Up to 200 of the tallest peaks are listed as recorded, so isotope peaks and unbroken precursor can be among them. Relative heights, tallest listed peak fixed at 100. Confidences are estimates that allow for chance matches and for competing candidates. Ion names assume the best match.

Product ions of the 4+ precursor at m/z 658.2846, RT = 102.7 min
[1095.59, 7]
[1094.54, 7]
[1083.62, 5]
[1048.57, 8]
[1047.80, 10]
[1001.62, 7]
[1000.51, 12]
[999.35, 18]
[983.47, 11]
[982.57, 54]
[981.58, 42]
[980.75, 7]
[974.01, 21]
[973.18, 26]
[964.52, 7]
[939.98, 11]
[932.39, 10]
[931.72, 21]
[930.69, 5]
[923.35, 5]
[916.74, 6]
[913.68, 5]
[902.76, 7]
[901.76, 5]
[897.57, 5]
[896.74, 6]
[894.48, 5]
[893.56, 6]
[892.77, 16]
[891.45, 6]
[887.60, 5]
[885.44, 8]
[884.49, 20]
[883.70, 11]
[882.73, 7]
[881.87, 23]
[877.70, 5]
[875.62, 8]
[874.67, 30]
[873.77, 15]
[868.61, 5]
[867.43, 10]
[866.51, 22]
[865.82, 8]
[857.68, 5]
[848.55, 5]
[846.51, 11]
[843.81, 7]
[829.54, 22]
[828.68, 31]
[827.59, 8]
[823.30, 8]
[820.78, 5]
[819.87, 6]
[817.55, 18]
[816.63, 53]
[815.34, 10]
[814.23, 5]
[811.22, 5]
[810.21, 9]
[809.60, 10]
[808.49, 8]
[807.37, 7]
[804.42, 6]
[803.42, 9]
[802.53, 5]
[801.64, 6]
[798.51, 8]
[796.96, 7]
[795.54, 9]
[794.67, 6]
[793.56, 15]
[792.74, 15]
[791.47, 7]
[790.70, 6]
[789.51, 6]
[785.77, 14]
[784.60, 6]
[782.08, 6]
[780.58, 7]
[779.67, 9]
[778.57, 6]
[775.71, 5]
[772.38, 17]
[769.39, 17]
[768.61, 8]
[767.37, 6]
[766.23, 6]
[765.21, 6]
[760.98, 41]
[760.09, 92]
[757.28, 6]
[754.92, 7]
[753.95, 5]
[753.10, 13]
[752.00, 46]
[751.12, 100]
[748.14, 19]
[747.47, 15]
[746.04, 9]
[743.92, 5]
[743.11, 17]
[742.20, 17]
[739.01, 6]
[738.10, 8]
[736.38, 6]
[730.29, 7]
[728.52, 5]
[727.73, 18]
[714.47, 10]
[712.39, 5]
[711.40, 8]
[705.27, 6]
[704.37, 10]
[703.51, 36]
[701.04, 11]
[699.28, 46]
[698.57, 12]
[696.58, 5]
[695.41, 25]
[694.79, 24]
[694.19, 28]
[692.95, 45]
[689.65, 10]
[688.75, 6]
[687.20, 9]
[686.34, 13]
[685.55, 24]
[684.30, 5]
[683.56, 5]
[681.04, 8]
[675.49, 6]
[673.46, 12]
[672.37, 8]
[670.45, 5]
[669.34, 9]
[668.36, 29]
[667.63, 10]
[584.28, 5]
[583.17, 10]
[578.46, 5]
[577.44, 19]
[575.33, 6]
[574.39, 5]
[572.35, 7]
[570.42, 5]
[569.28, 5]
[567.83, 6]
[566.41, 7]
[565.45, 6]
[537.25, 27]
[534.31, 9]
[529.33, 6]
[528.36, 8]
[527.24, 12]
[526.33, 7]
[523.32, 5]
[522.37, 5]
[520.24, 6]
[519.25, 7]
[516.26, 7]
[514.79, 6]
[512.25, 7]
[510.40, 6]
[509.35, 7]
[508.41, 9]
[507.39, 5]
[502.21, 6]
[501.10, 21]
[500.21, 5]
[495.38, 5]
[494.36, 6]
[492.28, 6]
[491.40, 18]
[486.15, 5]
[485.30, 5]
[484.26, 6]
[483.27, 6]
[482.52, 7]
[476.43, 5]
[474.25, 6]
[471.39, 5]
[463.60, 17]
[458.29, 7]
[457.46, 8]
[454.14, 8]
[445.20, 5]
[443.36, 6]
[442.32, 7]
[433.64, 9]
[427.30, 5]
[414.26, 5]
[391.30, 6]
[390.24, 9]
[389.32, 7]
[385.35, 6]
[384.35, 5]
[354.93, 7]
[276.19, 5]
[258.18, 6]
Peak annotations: 276.19 -> y(2), 390.24 -> y(3), 537.25 -> y(4), 668.36 -> y(5), 669.34 -> y(5) M+1, 703.51 -> b(12) 2+, 751.12 -> b(13)-H2O 2+, 760.09 -> b(13) 2+, 769.39 -> y(6), 816.63 -> b(14) 2+, 828.68 -> b(21) 3+, 884.49 -> y(7), 885.44 -> y(7) M+1, 931.72 -> b(16) 2+, 999.35 -> y(8)
Proposed peptide: DAGIHHM(+15.99)YEM(+15.99)STLIDDTMFNEK - 98%
Modifications: oxidation on M7 and oxidation on M10
Calculated mass: 2629.1135 Da
Explained intensity: 20%
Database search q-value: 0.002
Protein match: Citrate synthase (B9G79_15575, A0A1Z3NBN3)
Protein's organism: Bdellovibrio bacteriovorus

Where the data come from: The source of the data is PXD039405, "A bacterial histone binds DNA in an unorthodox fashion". Sample details: organism: Bdellovibrio bacteriovorus; material: cells; extract: sucrose gradient top fraction (soluble cytosolic proteins); method: LTQ Orbitrap Velos, CID, 120 min stepped gradient. Digestion was done with trypsin. Ion dissociation was performed by CID. Expect fragment mass errors of up to 0.5 m/z.